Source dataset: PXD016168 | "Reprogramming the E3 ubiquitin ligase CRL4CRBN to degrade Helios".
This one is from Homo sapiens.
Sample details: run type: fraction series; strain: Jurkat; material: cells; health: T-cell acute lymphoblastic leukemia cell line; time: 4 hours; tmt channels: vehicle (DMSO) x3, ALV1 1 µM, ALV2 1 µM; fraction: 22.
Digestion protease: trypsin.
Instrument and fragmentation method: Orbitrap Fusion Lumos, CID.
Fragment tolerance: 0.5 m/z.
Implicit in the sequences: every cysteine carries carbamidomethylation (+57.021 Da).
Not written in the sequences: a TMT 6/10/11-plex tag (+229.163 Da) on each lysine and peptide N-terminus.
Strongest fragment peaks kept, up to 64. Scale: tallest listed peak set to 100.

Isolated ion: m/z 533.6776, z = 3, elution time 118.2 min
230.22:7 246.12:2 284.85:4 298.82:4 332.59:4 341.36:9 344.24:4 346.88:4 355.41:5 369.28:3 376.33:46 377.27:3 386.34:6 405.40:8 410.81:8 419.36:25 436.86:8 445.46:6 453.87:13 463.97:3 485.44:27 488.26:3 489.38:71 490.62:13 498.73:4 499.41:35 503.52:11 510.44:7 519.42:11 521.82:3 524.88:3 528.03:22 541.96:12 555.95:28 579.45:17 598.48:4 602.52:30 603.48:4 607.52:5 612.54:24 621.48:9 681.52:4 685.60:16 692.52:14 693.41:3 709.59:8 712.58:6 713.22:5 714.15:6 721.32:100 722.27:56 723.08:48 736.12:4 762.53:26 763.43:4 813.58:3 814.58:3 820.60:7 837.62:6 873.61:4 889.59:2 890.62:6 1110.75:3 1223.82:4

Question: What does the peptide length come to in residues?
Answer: It contains 9 residues.

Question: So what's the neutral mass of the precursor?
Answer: Taking the proton mass 1.00728 off the m/z and then multiplying by 3 gives 1598.011 Da.

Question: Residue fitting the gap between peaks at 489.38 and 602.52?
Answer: Gap: 113.14 | Match: leucine or isoleucine (L/I) | Residue mass: 113.08

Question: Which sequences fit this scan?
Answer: RPLIQCLLK
How sure: very high, 99%

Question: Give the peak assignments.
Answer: 489.38 (y2), 376.33 (y1), 499.41 (b6^2), 602.52 (y3), 555.95 (b7^2), 762.53 (y4), 419.36 (b5^2), 612.54 (b8^2), 528.03 (parent-H2O^3), 579.45 (b3-NH3), 692.52 (b4-NH3), 709.59 (b4), 820.60 (b5-NH3), 386.34 (b1), 890.62 (y5), 837.62 (b5), 607.52 (y8^2), 355.41 (b4^2), 298.82 (b3^2), 1223.82 (b8), 763.43 (y4 M+1), 377.27 (y1 M+1), 1110.75 (b7), 693.41 (b4-NH3 M+1)

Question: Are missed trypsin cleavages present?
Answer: None were missed.

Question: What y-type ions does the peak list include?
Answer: y1, y2, y3, y4, y5 and y8.